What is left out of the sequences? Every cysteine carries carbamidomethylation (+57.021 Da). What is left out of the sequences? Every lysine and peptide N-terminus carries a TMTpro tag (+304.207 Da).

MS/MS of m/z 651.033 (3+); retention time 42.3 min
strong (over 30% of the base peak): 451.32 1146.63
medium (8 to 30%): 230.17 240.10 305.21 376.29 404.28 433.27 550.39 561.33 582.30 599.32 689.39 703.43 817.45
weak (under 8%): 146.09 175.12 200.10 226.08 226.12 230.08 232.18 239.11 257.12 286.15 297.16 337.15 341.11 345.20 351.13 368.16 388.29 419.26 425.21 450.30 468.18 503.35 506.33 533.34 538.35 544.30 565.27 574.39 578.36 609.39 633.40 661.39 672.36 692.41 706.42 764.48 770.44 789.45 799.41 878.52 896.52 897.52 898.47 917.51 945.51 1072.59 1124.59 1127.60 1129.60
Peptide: QQQQQQNDVVK - near certain
Modifications: only the fixed ones
Calculated monoisotopic mass: 1950.0780 Da
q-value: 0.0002
Source protein: Ras-related protein Rab-35 (Rab35, Q6PHN9)
Residues: 179-189
Taxon: Mus musculus
Observed mass: 1950.077 Da
Identified fragments: 305.21 = tag ion | 433.27 = b1 | 451.32 = y1 | 533.34 = a2 | 544.30 = b2-NH3 | 550.39 = y2 | 561.33 = b2 | 661.39 = a3 | 672.36 = b3-NH3 | 689.39 = b3 | 764.48 = y4 | 789.45 = a4 | 817.45 = b4 | 878.52 = y5 | 917.51 = a5 | 945.51 = b5

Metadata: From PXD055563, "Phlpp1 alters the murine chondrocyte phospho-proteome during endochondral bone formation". Species of origin: Mus musculus. Sample details: material: chondrocytes; extract: total protein (unenriched); fraction: 10. Protein cleavage by trypsin. Analysis was carried out on Orbitrap Fusion Lumos.